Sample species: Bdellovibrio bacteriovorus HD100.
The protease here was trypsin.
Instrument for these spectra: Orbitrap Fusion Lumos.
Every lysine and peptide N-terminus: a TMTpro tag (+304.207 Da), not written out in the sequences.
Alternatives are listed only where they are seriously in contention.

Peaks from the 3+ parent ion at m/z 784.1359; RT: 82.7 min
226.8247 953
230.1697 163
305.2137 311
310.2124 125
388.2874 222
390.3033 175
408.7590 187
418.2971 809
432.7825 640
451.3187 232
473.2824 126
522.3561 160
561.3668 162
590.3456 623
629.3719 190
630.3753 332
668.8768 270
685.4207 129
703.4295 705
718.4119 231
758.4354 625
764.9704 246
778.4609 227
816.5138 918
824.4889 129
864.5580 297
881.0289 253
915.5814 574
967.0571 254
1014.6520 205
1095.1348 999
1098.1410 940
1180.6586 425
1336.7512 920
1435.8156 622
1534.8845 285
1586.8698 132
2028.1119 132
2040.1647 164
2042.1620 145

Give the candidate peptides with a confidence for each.
LGDLLVVGVNSDASVKR (high, 99%)

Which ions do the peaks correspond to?
intact tag at 305.2137, a1+ at 390.3033, b1+ at 418.2971, y5++ at 432.7825, b3+ at 590.3456, y10++ at 668.8768, b4-H2O+ at 685.4207, b4+ at 703.4295, y11++ at 718.4119, precursor-NH3+++ at 778.4609, b5+ at 816.5138, y13++ at 824.4889, y5+ at 864.5580, y14++ at 881.0289, b6+ at 915.5814, y16++ at 967.0571, b7+ at 1014.6520, y8+ at 1180.6586, y10+ at 1336.7512, y11+ at 1435.8156, y12+ at 1534.8845

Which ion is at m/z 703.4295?
m/z 703.4295 represents b4+, namely the first 4 residues (LGDL), charge 1+.

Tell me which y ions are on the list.
y5, y8, y10, y11, y12, y13, y14 and y16.

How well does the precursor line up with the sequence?
The error is -0.8 ppm relative to the theoretical m/z of 784.1365.

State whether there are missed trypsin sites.
1 missed: after K16.